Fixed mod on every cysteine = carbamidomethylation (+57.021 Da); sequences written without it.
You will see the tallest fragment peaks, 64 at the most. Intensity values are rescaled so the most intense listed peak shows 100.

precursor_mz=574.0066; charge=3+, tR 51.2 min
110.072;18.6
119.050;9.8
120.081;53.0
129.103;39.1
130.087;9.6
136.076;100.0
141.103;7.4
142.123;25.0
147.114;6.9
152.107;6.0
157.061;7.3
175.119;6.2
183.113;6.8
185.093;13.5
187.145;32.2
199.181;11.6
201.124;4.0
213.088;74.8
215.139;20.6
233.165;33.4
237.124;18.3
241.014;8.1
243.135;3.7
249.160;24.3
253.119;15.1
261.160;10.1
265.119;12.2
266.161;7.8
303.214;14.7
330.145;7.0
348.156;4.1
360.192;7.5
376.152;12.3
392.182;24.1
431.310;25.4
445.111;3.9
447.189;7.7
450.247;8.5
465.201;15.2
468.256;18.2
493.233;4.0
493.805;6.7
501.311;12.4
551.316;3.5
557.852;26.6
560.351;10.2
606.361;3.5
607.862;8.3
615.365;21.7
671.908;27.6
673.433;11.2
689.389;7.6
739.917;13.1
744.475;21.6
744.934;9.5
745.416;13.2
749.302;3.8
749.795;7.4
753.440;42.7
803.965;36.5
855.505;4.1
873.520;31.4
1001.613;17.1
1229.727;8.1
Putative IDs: {"ITYIDLKEALEKRK": "secure, 99%"}
PTMs: none | Formula: C78H134N20O23 | Calculated monoisotopic mass: 1718.9931 Da | Mass error: +2.8 ppm | Matched intensity: 56% | Cleavages seen: 13 of 13 | From protein: BAG family molecular chaperone regulator 5 (BAG5, Q9UL15) | Residues: 343-356 | Observed mass: 1718.998 Da | Order taken from the database: none
Labelled peaks:
110.072;18.6 = ?
119.050;9.8 = ?
120.081;53.0 = ?
129.103;39.1 = y1-18
130.087;9.6 = y1-17
136.076;100.0 = Imm-Y
141.103;7.4 = ?
142.123;25.0 = ?
147.114;6.9 = y1
152.107;6.0 = ?
157.061;7.3 = ?
175.119;6.2 = ?
183.113;6.8 = ?
185.093;13.5 = ?
187.145;32.2 = a2
199.181;11.6 = ?
201.124;4.0 = ?
213.088;74.8 = ?
215.139;20.6 = b2
233.165;33.4 = ?
237.124;18.3 = int(TY-28)
241.014;8.1 = ?
243.135;3.7 = int(LE)
249.160;24.3 = ?
253.119;15.1 = ?
261.160;10.1 = ?
265.119;12.2 = int(TY)
266.161;7.8 = ?
303.214;14.7 = y2
330.145;7.0 = ?
348.156;4.1 = ?
360.192;7.5 = b3-18
376.152;12.3 = ?
392.182;24.1 = int(YID)
431.310;25.4 = y3
445.111;3.9 = ?
447.189;7.7 = ?
450.247;8.5 = ?
465.201;15.2 = ?
468.256;18.2 = ?
493.233;4.0 = int(TYID)
493.805;6.7 = ?
501.311;12.4 = y8^2
551.316;3.5 = ?
557.852;26.6 = y9^2
560.351;10.2 = y4
606.361;3.5 = y10-18^2
607.862;8.3 = ?
615.365;21.7 = y10^2
671.908;27.6 = y11^2
673.433;11.2 = y5
689.389;7.6 = ?
739.917;13.1 = ?
744.475;21.6 = y6
744.934;9.5 = y12-17^2
745.416;13.2 = ?
749.302;3.8 = ?
749.795;7.4 = ?
753.440;42.7 = y12^2
803.965;36.5 = y13^2
855.505;4.1 = y7-18
873.520;31.4 = y7
1001.613;17.1 = y8
1229.727;8.1 = y10

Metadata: Material from Homo sapiens was analysed. Acquired with HCD fragmentation.